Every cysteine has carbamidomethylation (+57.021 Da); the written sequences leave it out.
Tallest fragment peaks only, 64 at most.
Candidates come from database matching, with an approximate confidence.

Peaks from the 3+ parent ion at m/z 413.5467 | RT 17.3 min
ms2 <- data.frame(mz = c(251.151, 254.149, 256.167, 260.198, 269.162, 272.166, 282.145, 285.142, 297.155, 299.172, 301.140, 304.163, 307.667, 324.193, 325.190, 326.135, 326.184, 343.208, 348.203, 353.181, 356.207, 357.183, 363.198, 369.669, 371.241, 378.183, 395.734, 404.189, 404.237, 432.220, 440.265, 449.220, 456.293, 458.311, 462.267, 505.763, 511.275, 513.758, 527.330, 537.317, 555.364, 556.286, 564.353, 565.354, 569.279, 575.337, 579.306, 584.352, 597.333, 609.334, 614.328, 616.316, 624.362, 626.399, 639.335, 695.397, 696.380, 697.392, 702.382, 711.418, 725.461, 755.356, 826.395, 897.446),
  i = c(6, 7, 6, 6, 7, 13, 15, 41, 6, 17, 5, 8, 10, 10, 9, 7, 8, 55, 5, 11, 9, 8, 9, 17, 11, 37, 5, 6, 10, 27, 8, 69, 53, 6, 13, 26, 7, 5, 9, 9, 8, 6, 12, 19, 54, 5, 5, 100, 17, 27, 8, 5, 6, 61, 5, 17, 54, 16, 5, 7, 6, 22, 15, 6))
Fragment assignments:
* 256.167 = int. LAA
* 285.142 = y4++
* 304.163 = y2
* 324.193 = b3-H2O
* 369.669 = y5-NH3++
* 378.183 = y5++
* 432.220 = y3
* 449.220 = y7++
* 505.763 = y8++
* 569.279 = y4
* 755.356 = y5
* 826.395 = y6
ID: EVLAAWHQER (prob. 0.99)
Calculated monoisotopic mass: 1237.6204 Da | Intensity explained: 31% | Protein: NAD dependent epimerase/dehydratase family (MXAN_0533, Q1DEX1) | Measured neutral mass: 1237.618 Da | Residues the ladder does not order: E1-V2, E9-R10
Likely co-fragmented peptide: TVAVIPAR, 2+, precursor 413.76. Ions: y3 343.208, y4 456.293, y5 555.364, y6 626.399

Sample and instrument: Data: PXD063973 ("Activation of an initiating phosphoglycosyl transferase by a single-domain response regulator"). Origin (species): Myxococcus xanthus DK 1622. Experimental condition: strain: DK1622 background; material: cells. Proteins were cut into peptides with trypsin. Mass spectrometer: Orbitrap Exploris 480. Fragmentation method: HCD.